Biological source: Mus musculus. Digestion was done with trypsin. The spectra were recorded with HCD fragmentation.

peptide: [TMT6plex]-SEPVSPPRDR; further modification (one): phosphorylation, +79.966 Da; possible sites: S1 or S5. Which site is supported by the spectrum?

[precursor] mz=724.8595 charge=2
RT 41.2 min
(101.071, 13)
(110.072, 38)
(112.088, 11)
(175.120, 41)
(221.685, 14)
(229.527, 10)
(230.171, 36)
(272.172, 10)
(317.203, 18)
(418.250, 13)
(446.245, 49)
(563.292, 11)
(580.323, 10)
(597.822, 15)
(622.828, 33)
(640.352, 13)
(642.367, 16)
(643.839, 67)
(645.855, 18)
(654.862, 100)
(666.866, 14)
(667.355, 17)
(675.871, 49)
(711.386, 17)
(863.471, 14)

Modification at S5 explains b1+ at 317.203 and b4+ at 642.367; modification at S1 does not. The position is S5, as in [TMT6plex]-SEPVS[Phospho]PPRDR.

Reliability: 0.99
Ion assignments:
446.245  b2+
675.871  p-H3PO4++
175.120  y1+
230.171  whole tag
317.203  b1+
711.386  b5-H3PO4+
642.367  b4+
640.352  y5+
418.250  a2+
112.088  immonium R-NH3